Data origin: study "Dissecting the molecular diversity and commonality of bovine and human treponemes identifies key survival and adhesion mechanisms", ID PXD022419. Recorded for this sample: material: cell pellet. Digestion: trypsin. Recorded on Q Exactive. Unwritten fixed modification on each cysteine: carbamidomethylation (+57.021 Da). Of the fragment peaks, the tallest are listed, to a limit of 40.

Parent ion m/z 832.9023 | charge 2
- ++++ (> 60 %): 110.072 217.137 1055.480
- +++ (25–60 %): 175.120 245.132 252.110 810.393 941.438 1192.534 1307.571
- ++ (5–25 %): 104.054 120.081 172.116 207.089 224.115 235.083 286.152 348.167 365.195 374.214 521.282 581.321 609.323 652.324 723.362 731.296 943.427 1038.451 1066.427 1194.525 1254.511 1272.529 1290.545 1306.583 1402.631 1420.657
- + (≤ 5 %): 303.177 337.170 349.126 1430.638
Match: MIINHNMSAMFAQR isolated at M+1 90%
Theoretical neutral mass: 1662.7793 Da; Share of listed intensity explained: 82%; Bonds covered: 12 of 13; Measured neutral mass: 1663.790 Da (M+1 peak); Residues the ladder does not order: M1-I2
Annotation: {"104.054": "imm M", "110.072": "imm H", "120.081": "imm F", "175.120": "y_1", "217.137": "a_2", "224.115": "internal-NH-28", "245.132": "b_2", "252.110": "internal-NH", "286.152": "y_2-17", "303.177": "y_2", "365.195": "internal-INH", "374.214": "y_3", "521.282": "y_4", "581.321": "a_5", "609.323": "b_5", "652.324": "y_5", "723.362": "b_6", "810.393": "y_7", "941.438": "b_8", "1038.451": "y_9-17", "1055.480": "y_9", "1192.534": "y_10", "1306.583": "y_11", "1402.631": "y_12-17"}